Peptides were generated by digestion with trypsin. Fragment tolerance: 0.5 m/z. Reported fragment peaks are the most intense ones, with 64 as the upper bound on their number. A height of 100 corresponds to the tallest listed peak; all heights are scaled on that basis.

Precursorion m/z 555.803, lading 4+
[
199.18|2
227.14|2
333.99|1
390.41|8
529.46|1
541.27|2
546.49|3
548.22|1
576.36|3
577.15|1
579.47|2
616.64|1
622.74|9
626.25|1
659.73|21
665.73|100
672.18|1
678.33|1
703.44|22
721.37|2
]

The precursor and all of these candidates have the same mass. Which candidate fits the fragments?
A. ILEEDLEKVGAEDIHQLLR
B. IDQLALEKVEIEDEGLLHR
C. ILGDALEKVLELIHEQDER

A; ILEEDLEKVGAEDIHQLLR.

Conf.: 0.99
Ion assignments:
390.41: y6++
576.36: y10++
541.27: y14+++
622.74: y16+++
665.73: y17+++
703.44: y18+++
227.14: b2
659.73: y17-H2O+++ or y17-NH3+++